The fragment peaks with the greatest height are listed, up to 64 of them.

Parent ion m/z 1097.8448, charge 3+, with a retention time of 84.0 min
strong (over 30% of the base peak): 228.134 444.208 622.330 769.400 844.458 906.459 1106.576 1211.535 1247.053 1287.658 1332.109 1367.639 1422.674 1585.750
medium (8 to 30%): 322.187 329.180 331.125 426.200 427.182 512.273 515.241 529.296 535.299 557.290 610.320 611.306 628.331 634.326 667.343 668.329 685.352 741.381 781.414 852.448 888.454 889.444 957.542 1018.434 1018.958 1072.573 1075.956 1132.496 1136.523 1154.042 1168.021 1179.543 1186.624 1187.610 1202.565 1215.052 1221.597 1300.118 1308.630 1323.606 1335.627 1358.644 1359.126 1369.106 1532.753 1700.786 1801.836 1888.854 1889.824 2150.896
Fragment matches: y2 322.187; y4 535.299; y5 622.330; y6 769.400; y7 906.459; y9 1106.576; y10 1221.597; y10²⁺ 611.306; y11 1308.630; y12 1422.674; y13 1585.750; y14 1700.786; y15 1801.836; y16 1888.854; y17²⁺ 1018.434; y18 2150.896; y18²⁺ 1075.956; y19²⁺ 1132.496; y20²⁺ 1168.021; y21²⁺ 1211.535; y22²⁺ 1247.053; y24²⁺ 1332.109; y25²⁺ 1367.639; b2 228.134; b3 329.180; b4 444.208; b5 557.290; b6 628.331; b7 685.352; y7-H2O 888.454; y7-NH3 889.444; y21-CH4SO²⁺ 1179.543; y22-CH4SO²⁺ 1215.052; y24-NH3²⁺ 1323.606; y25-CH4SO²⁺ 1335.627; y25-NH3²⁺ 1359.126; b4-H2O 426.200; b4-NH3 427.182; b6-H2O 610.320; b7-H2O 667.343; b7-NH3 668.329; b8-NH3 781.414; b9-NH3 852.448; a5 529.296; int. NTD 331.125
Peptide call: LNTDIAGLASAIDM[Oxidation]STN[Deamidated]YNSDSLHFSNVFR via the M+1 peak (90%)
PTMs: oxidation on M14 and deamidation on N17 | Intensity explained: 74% | Bonds covered: 25 of 29 | Taxon: Homo sapiens | Measured neutral mass: 3290.513 Da (M+1 peak) | Order not fixed by the main ion series: L1-N2, S22-L23, N27-V28, F29-R30

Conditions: Taxon: Homo sapiens. Recorded for this sample: material: depleted plasma; time: baseline; treatment: none (pre-treatment); clinical group: axial spondyloarthritis, responder. Protein digestion was performed with trypsin. Mass spectrometer: Q Exactive HF.